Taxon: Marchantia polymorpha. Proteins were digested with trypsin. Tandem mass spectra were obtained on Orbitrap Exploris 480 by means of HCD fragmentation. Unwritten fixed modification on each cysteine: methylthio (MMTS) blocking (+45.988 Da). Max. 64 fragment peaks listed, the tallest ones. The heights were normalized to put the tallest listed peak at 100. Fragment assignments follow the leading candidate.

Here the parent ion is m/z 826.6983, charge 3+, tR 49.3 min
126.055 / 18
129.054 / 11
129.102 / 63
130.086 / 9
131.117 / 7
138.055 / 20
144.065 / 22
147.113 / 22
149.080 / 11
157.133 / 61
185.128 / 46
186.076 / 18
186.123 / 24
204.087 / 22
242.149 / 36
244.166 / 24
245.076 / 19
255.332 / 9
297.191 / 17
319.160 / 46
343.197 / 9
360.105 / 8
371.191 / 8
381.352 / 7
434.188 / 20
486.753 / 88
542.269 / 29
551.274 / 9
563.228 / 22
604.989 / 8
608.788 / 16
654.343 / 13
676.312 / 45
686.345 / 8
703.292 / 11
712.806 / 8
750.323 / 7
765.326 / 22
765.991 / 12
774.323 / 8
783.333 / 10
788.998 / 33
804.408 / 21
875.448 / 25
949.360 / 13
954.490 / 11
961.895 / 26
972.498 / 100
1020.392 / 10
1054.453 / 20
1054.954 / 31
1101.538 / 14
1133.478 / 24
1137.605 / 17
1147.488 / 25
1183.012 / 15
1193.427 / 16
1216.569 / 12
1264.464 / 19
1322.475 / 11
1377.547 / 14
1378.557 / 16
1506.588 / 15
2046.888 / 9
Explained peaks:
147.11,y1
319.16,y3
434.19,y4
563.23,y5
676.31,y6
804.41,y7
875.45,y8
972.50,y9
486.75,y9 2+
1101.54,y10
551.27,y10 2+
1216.57,y11
608.79,y11 2+
961.90,y17 2+
1054.45,y19 2+
1147.49,y21 2+
765.33,y21 3+
1183.01,y22 2+
789.00,y22 3+
185.13,b2
242.15,b3
371.19,b4
1133.48,b11
1377.55,b13
1506.59,b14
129.10,y1-H2O
130.09,y1-NH3
954.49,y9-H2O
542.27,y10-H2O 2+
157.13,a2
343.20,a4
186.12,internal GK
245.08,internal DE
297.19,internal PAK
360.11,internal DED
654.34,internal PAKLEN(+0.98)
1054.95,y19 2+ iso1
1378.56,b13 iso1
Best candidate: IAGEGKTDDMDEDEPAKLEN(+0.98)GDK - 99%
Modified residues: deamidation on N20; Molecular formula: C100H160N26O45S; Monoisotopic mass: 2477.0752 Da; Error: -0.8 ppm; Explained intensity: 75%; Bonds covered: 16 of 22; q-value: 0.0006; Protein match: Nucleolar protein 56 (AXG93_2415s1090, A0A176VUP9); Location: 474-496; Measured neutral mass: 2477.073 Da